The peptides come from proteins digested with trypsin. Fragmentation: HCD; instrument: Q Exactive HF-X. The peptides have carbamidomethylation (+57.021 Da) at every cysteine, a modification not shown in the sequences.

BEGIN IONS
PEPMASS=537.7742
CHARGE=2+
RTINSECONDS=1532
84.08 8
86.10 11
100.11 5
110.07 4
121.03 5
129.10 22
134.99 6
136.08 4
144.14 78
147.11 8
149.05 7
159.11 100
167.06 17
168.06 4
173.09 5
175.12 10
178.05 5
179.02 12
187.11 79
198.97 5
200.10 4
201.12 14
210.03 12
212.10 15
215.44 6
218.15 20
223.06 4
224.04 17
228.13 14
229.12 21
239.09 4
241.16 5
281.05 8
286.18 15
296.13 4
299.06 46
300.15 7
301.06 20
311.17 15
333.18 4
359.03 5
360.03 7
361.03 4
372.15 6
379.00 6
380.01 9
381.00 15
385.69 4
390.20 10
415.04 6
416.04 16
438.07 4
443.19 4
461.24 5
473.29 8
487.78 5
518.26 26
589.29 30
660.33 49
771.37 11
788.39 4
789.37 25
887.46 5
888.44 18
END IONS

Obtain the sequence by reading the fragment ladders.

Precursor record: m/z 537.7742 | charge 2+ | neutral mass 1073.534 Da.

y ladder as read from the C-terminus, with water plus a proton (19.018) as the base:
y1 147.11: +128.09 = K
y2 218.15: +71.04 = A
y3 333.18: +115.03 = D
y4 390.20: +57.02 = G
y5 461.24: +71.04 = A
y6 518.26: +57.02 = G
y7 589.29: +71.03 = A
y8 660.33: +71.04 = A
y9 789.37: +129.04 = possibly E
y10 888.44: +99.07 = V
MH+ minus the last y ion: 186.10 = a gap that could be S + V

The b ions, taken from the N-terminus, build up from a proton (1.007):
b2 187.11: +186.10 = a gap that could be S + V
b3 286.18: +99.07 = V

The steps fix {186.10}V{129.04}AAGAGDAK, where a mass stands for residues that they leave open.

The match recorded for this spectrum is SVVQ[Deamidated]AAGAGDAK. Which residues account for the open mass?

186.10 = SV (calculated 186.100)
129.04 = Q[Deamidated] (calculated 129.043)
The whole peptide comes to 1073.535 Da, against 1073.534 measured.

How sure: 0.99
Peak labels: 84.08 Imm-K-NH3 | 129.10 y1-H2O | 147.11 y1 | 159.11 a2 | 187.11 b2 | 200.10 internal AAG | 201.12 y2-NH3 | 218.15 y2 | 229.12 internal VQ[Deamidated] | 286.18 b3 | 300.15 internal VQ[Deamidated]A | 333.18 y3 | 390.20 y4 | 461.24 y5 | 518.26 y6 | 589.29 y7 | 660.33 y8 | 771.37 y9-H2O | 789.37 y9 | 888.44 y10